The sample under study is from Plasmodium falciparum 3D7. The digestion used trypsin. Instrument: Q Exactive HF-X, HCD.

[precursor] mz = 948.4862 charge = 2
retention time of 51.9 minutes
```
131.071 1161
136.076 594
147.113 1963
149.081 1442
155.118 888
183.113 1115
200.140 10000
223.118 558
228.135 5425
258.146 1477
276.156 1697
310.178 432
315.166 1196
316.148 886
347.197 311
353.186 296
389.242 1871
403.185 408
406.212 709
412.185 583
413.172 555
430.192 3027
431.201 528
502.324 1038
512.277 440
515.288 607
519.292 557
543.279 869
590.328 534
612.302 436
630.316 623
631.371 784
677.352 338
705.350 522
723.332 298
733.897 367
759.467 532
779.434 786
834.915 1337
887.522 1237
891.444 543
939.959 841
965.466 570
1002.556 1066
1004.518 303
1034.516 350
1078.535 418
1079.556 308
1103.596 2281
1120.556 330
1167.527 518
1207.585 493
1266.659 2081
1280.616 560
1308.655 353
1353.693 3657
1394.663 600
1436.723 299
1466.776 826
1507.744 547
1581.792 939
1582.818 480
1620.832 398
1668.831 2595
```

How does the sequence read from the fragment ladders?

The precursor appears at m/z 948.4862 with charge 2+; its neutral mass is 1894.958 Da.

y ladder, starting at 19.018 for water plus a proton, read from the C-terminus:
y1 147.113: +128.095 = K
y2 276.156: +129.043 = E
y3 389.242: +113.086 = L/I
y4 502.324: +113.082 = L/I
y5 631.371: +129.047 = E
y6 759.467: +128.096 = K
y7 887.522: +128.055 = Q
y8 1002.556: +115.034 = D
y9 1103.596: +101.040 = T
y10 1266.659: +163.063 = Y
y11 1353.693: +87.034 = S
y12 1466.776: +113.083 = L/I
y13 1581.792: +115.016 = D
y14 1668.831: +87.039 = S
Last y ion to whole peptide (MH+): 227.13 = maybe A + R, or L/I + N, or Q + V; order not shown

The b series goes from the N-terminus, and its starting value is a proton (1.007):
b2 228.135: +227.128 = maybe A + R, or L/I + N, or Q + V; order not shown
b3 315.166: +87.031 = S
b4 430.192: +115.026 = D
b5 543.279: +113.087 = L/I
b6 630.316: +87.037 = S
b(n) 1394.663: +764.347 = a stretch that the mass alone does not identify
b(n) 1507.744: +113.081 = L/I
b(n) 1620.832: +113.088 = L/I
From the last b ion up to MH+ less water: 257.12 = maybe A + W, or E + K; order not shown

Sequence with mass gaps: {227.128}SDLSYTDQKELLEK. L is written for L/I.

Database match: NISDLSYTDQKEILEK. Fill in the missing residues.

227.128 Da is NI, whose residues add up to 227.127.
The peptide's calculated mass is 1894.952 Da.

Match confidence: very strong
Peak labels: a2 = 200.140; b2 = 228.135; y11 = 1353.693; b4 = 430.192; y14 = 1668.831; y9 = 1103.596; y10 = 1266.659; y1 = 147.113; y3 = 389.242; y2 = 276.156; y2-H2O = 258.146; y14++ = 834.915; y7 = 887.522; b3 = 315.166; y8 = 1002.556; y4 = 502.324; y13 = 1581.792; b5 = 543.279; precursor-NH3++ = 939.959; y12 = 1466.776; y5 = 631.371; b6 = 630.316; b12 = 1394.663; Y immonium = 136.076; b4-H2O = 412.185; b4-NH3 = 413.172; b13 = 1507.744; y15++ = 891.444; y6 = 759.467; b6-H2O = 612.302; SDLS internal = 403.185; b14 = 1620.832; y12++ = 733.897; y11++ = 677.352